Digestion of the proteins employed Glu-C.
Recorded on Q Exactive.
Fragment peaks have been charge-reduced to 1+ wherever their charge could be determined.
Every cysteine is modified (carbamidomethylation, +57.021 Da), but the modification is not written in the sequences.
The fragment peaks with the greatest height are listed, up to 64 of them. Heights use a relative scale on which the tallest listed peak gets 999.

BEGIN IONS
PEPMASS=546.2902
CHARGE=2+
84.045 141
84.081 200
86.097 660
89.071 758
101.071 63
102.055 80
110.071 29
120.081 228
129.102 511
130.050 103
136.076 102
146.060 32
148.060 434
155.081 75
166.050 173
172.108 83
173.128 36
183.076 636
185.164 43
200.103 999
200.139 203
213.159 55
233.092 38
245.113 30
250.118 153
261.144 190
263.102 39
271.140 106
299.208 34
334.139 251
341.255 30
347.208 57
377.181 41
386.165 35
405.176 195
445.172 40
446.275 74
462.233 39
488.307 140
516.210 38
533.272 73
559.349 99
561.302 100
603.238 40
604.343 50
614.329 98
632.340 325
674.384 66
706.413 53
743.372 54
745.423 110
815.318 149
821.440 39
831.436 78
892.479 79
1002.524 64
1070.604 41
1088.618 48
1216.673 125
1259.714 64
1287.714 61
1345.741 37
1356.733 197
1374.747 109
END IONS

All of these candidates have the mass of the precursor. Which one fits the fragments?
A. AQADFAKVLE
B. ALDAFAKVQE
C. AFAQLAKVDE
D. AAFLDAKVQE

A, AQADFAKVLE. The number of matched b and y ions is 11 for A, 1 for B, 2 for C and 1 for D.

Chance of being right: 99%
Assignments:
* 148.060 = y(1)
* 261.144 = y(2)
* 488.307 = y(4)
* 559.349 = y(5)
* 706.413 = y(6)
* 821.440 = y(7)
* 892.479 = y(8)
* 200.103 = b(2)
* 271.140 = b(3)
* 386.165 = b(4)
* 831.436 = b(8)
* 130.050 = y(1)-H2O
* 1002.524 = y(9)-H2O
* 183.076 = b(2)-NH3
* 516.210 = b(5)-NH3
* 172.108 = a(2)
* 185.164 = internal VL-CO
* 200.139 = internal AK
* 213.159 = internal VL
* 263.102 = internal DF
* 299.208 = internal AKV
* 334.139 = internal ADF
* 341.255 = internal KVL
* 347.208 = internal FAK
* 405.176 = internal ADFA
* 446.275 = internal FAKV
* 462.233 = internal DFAK
* 84.045 = imm E-H2O
* 84.081 = imm K-NH3
* 86.097 = imm L/I
* 101.071 = imm Q
* 102.055 = imm E
* 120.081 = imm F